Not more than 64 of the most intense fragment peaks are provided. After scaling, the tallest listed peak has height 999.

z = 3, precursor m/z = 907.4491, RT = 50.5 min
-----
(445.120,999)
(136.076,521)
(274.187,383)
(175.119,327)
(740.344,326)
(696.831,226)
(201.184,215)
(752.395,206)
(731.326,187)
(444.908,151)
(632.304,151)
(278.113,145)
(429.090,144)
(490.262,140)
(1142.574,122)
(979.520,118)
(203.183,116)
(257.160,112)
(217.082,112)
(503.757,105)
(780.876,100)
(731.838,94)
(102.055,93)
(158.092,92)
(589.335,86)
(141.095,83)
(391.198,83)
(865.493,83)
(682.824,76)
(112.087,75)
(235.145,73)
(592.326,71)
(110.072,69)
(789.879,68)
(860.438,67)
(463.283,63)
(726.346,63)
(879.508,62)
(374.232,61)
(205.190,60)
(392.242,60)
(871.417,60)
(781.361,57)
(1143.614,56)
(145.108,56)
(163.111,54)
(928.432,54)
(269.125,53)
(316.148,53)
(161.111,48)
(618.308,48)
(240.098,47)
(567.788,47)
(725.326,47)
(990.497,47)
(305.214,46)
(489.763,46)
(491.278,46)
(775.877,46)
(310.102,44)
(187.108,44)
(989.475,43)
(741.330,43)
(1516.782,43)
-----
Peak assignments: 102.055 = imm. E; 112.087 = imm. R-NH3; 136.076 = imm. Y; 158.092 = y1-NH3; 175.119 = y1; 187.108 = internal-SV; 217.082 = internal-ES; 257.160 = y2-NH3; 274.187 = y2; 278.113 = internal-YN; 305.214 = cleaved tag; 316.148 = internal-ESV; 391.198 = internal-YNL; 392.242 = b1; 463.283 = b2; 490.262 = y4; 503.757 = b6++; 567.788 = b7++; 589.335 = y5; 592.326 = b3; 632.304 = b8++; 696.831 = b9++; 731.838 = b10-NH3++; 740.344 = b10++; 752.395 = y6; 780.876 = b11-H2O++; 781.361 = b11-NH3++; 789.879 = b11++; 860.438 = b5-NH3; 871.417 = b12++; 928.432 = b13++; 979.520 = y8; 989.475 = b6-NH3; 1142.574 = y9
Top candidate: (+304.21)-SAEREEQEESVYNLYVSEVR
Conf.: 0.99
Could also be: nothing close
Calculated mass: 2719.3244 Da
Bond coverage: 16 of 19
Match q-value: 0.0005
Residues whose order the peaks leave open: R4-E6, S17-E18

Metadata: Sample: Rattus rattus. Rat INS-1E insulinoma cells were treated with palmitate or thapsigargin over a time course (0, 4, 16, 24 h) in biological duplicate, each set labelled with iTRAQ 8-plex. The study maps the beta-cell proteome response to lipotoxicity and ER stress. Sample conditions: material: INS-1E insulinoma cells; strain: INS-1E. The proteins underwent trypsin digestion. Instrument = LTQ Orbitrap Velos; fragmentation = HCD.